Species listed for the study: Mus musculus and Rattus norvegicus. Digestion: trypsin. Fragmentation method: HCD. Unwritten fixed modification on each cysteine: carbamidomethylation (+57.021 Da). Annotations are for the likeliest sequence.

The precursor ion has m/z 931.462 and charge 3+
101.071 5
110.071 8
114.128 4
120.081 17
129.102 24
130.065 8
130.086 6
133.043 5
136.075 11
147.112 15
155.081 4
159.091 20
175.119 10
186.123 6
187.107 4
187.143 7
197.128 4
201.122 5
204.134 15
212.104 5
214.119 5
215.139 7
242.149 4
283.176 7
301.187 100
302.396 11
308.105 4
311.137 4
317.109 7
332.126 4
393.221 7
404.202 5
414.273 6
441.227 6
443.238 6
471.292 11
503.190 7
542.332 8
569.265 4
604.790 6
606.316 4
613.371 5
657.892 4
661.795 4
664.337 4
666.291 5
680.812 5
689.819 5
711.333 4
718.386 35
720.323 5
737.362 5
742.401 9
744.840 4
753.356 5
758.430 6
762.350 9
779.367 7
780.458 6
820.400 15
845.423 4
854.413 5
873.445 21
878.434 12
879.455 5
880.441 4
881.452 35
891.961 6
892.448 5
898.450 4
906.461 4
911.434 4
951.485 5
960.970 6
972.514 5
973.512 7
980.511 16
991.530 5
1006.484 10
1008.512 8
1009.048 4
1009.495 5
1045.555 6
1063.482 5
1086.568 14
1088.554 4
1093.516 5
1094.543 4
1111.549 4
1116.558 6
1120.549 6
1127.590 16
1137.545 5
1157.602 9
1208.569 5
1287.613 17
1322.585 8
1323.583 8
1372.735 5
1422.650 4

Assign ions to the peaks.
147.112 y1 | 204.134 y2 | 301.187 y3 | 414.273 y4 | 471.292 y5 | 542.332 y6 | 613.371 y7 | 742.401 y8 | 873.445 y9 | 972.514 y10 | 1086.568 y11 | 1157.602 y12 | 443.238 b3 | 606.316 b4 | 820.400 b6 | 1006.484 b7 | 1093.516 b8 | 1322.585 b10 | 661.795 b10++ | 711.333 b11++ | 129.102 y1-H2O | 130.086 y1-NH3 | 186.123 y2-H2O | 187.107 y2-NH3 | 283.176 y3-H2O | 753.356 b12-NH3++ | 845.423 b14-NH3++ | 951.485 b16-H2O++ | 242.149 int AGL | 317.109 int SND | 332.126 int MEA | 503.190 int WSND | 101.071 imm(Q) | 136.075 imm(Y) | 159.091 imm(W) | 1323.583 b10 13C

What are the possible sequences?
1) KWQYDVWSNDVTLANVMEAAGLPGK: 99%

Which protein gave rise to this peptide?
Adenylate cyclase type 1 (Adcy1, O88444, Mus musculus), residues 412 to 436 (shared; other genes: 1).

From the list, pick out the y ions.
y1, y2, y3, y4, y5, y6, y7, y8, y9, y10, y11 and y12.

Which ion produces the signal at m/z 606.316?
m/z 606.316 is b4: the first 4 residues (KWQY), charge 1+.